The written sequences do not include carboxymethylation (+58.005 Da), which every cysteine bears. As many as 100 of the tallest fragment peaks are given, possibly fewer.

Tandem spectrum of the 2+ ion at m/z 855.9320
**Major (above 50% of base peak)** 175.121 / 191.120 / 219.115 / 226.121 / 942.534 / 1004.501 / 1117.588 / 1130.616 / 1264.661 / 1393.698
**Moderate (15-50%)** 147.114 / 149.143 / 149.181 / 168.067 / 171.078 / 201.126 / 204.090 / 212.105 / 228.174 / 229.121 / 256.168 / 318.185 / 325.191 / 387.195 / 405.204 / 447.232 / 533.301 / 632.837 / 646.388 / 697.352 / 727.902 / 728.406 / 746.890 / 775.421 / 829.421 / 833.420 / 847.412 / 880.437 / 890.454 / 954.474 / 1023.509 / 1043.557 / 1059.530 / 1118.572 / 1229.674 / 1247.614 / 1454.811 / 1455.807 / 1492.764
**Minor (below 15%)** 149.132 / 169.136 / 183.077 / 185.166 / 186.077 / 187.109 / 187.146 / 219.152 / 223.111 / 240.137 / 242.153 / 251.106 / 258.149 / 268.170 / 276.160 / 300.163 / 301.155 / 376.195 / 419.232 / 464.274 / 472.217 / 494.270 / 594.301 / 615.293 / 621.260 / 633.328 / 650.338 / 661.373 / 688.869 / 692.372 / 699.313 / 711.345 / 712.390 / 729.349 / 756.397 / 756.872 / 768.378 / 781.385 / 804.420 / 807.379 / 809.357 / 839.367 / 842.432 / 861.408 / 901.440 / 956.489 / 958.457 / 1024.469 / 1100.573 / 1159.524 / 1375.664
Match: AFVEFLNDEIKEEK
Match probability: 99%
Mods: none | Formula: C78H119N17O26 | Precursor mass error: -1.0 ppm | Explained intensity: 39% | Backbone bonds with an ion: 12 of 13 | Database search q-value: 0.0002 | Precursor neutral mass: 1709.849 Da
Peak identities:
219.12,b(2)
1117.59,y(9)
1004.50,y(8)
1264.66,y(10)
1393.70,y(11)
191.12,a(2)
533.30,y(4)
318.19,b(3)
147.11,y(1)
697.35,y(11)++
890.45,y(7)
447.23,b(4)
646.39,y(5)
746.89,y(12)++
1492.76,y(12)
387.20,y(3)-H2O
775.42,y(6)
405.20,y(3)
632.84,y(10)++
1247.61,y(10)-NH3
276.16,y(2)
1100.57,y(9)-NH3
376.20,internal-FVE
594.30,b(5)
258.15,y(2)-H2O
419.23,a(4)

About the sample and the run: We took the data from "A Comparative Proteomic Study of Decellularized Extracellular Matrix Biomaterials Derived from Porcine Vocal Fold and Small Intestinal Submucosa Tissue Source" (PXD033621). The sample was prepared from Sus scrofa. The proteins had been digested by trypsin. Data acquired on Orbitrap Fusion.